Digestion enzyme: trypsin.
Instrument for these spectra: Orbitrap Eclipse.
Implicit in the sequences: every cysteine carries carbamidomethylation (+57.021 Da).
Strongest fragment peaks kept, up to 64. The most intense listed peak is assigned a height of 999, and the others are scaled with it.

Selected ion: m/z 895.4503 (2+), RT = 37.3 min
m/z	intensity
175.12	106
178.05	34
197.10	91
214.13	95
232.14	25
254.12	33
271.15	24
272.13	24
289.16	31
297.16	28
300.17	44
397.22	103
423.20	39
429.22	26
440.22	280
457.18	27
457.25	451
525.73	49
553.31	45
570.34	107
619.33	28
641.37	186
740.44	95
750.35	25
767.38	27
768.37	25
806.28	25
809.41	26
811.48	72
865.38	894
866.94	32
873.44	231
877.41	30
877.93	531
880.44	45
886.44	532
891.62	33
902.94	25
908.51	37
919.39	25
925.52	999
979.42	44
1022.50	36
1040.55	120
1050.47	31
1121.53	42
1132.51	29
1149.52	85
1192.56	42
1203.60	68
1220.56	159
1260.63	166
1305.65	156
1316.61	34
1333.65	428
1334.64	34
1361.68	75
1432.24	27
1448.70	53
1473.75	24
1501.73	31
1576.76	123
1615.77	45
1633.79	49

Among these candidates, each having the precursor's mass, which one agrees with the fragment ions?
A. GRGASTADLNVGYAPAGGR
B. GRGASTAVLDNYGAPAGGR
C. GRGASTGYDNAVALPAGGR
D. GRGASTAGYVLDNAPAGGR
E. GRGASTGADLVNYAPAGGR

The peptide is GRGASTGYDNAVALPAGGR (C). Matched b and y ions: 15 for A, 15 for B, 29 for C, 15 for D and 17 for E.

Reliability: 99%
Assigned peaks: 175.12 y1, 197.10 b2-NH3, 214.13 b2, 232.14 y2, 254.12 b3-NH3, 271.15 b3, 272.13 y3-NH3, 289.16 y3, 429.22 b5, 440.22 y5-NH3, 457.25 y5, 525.73 b11^2, 553.31 y6-NH3, 570.34 y6, 641.37 y7, 740.44 y8, 750.35 b8, 811.48 y9, 865.38 b9, 866.94 y18^2, 886.44 parent-H2O^2, 925.52 y10, 979.42 b10, 1040.55 y11, 1050.47 b11, 1121.53 a12, 1132.51 b12-NH3, 1149.52 b12, 1192.56 a13, 1203.60 y12, 1220.56 b13, 1260.63 y13, 1305.65 a14, 1316.61 b14-NH3, 1333.65 b14, 1361.68 y14, 1448.70 y15, 1501.73 b16, 1576.76 y17, 1615.77 b18